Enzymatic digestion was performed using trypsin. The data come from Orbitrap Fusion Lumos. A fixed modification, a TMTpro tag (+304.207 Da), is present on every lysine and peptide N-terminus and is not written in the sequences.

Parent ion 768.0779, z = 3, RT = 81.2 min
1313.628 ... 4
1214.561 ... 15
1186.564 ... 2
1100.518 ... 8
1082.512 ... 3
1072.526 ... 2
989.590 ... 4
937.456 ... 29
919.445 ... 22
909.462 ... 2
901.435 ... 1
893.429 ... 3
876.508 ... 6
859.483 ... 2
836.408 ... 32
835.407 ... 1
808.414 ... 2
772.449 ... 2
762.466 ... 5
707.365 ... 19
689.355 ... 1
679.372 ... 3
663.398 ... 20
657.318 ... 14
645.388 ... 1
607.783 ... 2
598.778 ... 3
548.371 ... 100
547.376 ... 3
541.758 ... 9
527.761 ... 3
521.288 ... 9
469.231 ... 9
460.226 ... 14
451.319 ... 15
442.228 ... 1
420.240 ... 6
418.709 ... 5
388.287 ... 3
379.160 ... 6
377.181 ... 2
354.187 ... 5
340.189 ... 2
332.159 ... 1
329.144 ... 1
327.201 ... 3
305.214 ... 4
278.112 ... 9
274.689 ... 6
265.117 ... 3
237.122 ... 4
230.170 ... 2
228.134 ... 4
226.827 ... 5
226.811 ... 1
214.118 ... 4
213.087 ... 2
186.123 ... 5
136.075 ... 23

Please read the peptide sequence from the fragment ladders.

Precursor at m/z 768.0779 and 3+, hence neutral mass 2301.212 Da.

We read the y series from the C-terminus, starting from water plus a proton (19.018):
y1 451.319: +432.301 = K(+304.21)
y2 548.371: +97.052 = P
y3 663.398: +115.027 = D
y4 762.466: +99.068 = V
y5 876.508: +114.042 = N
y6 989.590: +113.082 = L/I
Step from the last y ion to MH+: 1312.63 = a gap, left open

Start at 1.007 (a proton) and follow the b series from the N-terminus:
b1 420.240: +419.233 = D with the terminal +304.21
b2 521.288: +101.048 = T
b3 707.365: +186.077 = W
b4 836.408: +129.043 = E
b5 937.456: +101.048 = T
b6 1100.518: +163.062 = Y
b7 1214.561: +114.043 = N
b8 1313.628: +99.067 = V

matched_peptide = DTWETYNVLNVDPK; calculated_mass = 2301.214 Da. The mass differences alone cannot distinguish L from I.

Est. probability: 0.99
Assigned peaks: 136.075 [imm. Y], 186.123 [NV-CO internal], 213.087 [DP internal], 214.118 [NV internal], 228.134 [LN internal], 237.122 [TY-CO internal], 265.117 [TY internal], 274.689 [y(2)++], 278.112 [YN internal], 305.214 [cleaved tag], 327.201 [NVL internal], 329.144 [NVD internal], 377.181 [YNV internal], 379.160 [TYN internal], 420.240 [b(1)], 442.228 [LNVD internal], 451.319 [y(1)], 521.288 [b(2)], 548.371 [y(2)], 645.388 [y(3)-H2O], 663.398 [y(3)], 679.372 [a(3)], 689.355 [b(3)-H2O], 707.365 [b(3)], 762.466 [y(4)], 808.414 [a(4)], 836.408 [b(4)], 859.483 [y(5)-NH3], 876.508 [y(5)], 909.462 [a(5)], 919.445 [b(5)-H2O], 937.456 [b(5)], 989.590 [y(6)], 1072.526 [a(6)], 1082.512 [b(6)-H2O], 1100.518 [b(6)], 1186.564 [a(7)], 1214.561 [b(7)], 1313.628 [b(8)]